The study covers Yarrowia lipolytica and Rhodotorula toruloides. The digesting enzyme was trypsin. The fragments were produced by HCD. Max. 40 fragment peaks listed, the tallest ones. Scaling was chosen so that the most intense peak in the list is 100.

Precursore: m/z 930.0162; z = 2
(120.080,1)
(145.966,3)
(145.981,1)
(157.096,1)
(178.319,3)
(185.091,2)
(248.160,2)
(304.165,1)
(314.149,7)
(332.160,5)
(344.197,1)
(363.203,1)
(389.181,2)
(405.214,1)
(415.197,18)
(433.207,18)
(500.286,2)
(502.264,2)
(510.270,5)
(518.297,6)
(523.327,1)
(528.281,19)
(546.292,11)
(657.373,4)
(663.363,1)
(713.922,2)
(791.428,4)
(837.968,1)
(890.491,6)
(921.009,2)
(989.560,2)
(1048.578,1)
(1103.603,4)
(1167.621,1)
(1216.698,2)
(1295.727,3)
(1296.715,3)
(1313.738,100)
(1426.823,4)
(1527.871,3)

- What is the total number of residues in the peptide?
  Residues: 17.

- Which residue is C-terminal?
  Lysine (K).

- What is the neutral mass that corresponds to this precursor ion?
  1858.018 Da, from (m/z − 1.00728) × 2.

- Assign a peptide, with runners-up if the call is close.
  PSFTIPLNVVQNTSITK, 99%

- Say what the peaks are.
  * 248.160 = y2 +TK
* 663.363 = y6
* 791.428 = y7 +Q
* 890.491 = y8 +V
* 989.560 = y9 +V
* 1103.603 = y10 +N
* 1216.698 = y11 +L
* 1313.738 = y12 +P
* 657.373 = y12++
* 1426.823 = y13 +I
* 713.922 = y13++
* 1527.871 = y14 +T
* 837.968 = y15++ +F
* 185.091 = b2 +PS
* 332.160 = b3 +F
* 433.207 = b4 +T
* 546.292 = b5 +I
* 1295.727 = y12-H2O
* 1296.715 = y12-NH3
* 314.149 = b3-H2O
* 415.197 = b4-H2O
* 528.281 = b5-H2O
* 157.096 = a2
* 304.165 = a3
* 405.214 = a4
* 518.297 = a5
* 921.009 = p-H2O++
* 120.080 = imm. F

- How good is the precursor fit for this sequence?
  The error is -1.2 ppm relative to the theoretical m/z of 930.0173.

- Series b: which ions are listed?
  b2, b3, b4 and b5.